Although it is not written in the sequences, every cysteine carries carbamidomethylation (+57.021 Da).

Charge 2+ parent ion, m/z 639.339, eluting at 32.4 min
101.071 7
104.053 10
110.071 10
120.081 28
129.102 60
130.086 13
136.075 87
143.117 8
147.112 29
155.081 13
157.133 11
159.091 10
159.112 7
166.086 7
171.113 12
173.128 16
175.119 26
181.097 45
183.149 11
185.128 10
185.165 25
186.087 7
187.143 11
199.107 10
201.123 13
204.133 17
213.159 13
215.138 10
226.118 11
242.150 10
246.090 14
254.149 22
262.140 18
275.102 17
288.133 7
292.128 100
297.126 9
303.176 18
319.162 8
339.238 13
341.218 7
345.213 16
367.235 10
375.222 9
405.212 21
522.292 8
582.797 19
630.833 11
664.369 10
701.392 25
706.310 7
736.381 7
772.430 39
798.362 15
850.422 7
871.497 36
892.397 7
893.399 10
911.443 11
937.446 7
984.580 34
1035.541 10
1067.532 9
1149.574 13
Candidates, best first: {"KNEEIAAFLDK": "strong, 90%"}
PTMs: none
Explained intensity: 20%
Bonds covered: 7 of 10
Measured neutral mass: 1276.663 Da
Explained peaks:
F immonium	120.081
y1-18	129.102
y1-17	130.086
y1	147.112
b2-17	226.118
y2	262.140
y3	375.222
y4	522.292
parent-17^2+	630.833
y6	664.369
y9	1035.541
y10	1149.574

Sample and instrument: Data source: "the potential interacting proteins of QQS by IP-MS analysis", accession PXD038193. The origin of the sample is Arabidopsis thaliana. Recorded for this sample: material: anthers; time: flower stage 12-15; genotype: wild type; extract: anti-FLAG immunoprecipitation. Digestion of the proteins employed trypsin. Acquired on LTQ with HCD.